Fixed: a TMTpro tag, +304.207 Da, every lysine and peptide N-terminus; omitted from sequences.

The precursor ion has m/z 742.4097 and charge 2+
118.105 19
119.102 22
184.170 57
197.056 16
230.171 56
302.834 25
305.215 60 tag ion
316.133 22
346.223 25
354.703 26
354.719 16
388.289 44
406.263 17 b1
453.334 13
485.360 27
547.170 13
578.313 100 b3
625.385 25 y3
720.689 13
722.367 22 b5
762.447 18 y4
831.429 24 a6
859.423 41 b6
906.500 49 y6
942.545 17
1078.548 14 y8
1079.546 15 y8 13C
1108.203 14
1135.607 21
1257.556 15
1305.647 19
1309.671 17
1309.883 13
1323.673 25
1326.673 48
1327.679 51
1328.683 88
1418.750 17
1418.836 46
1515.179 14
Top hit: TGDGSHKSS [90%]
Modifications: only the fixed ones
Elemental formula: C49[13C]14H104N14[15N]4O22
Calculated mass: 1482.7924 Da
Mass error: +8.4 ppm
Explained intensity: 32%

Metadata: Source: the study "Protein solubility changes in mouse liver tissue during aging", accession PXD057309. Source species: Mus musculus. Liver fractions run on short gels, in-gel trypsin digestion, TMT 18-plex labelling, pooled, basic pH reverse-phase offline fractionation, nano C18 acidic LC-MS/MS (90 min) in data-dependent HCD mode. Experimental condition: run type: fraction series; material: liver; fraction: 31. Proteolytic enzyme: trypsin. Acquired on Orbitrap Exploris 480 with HCD.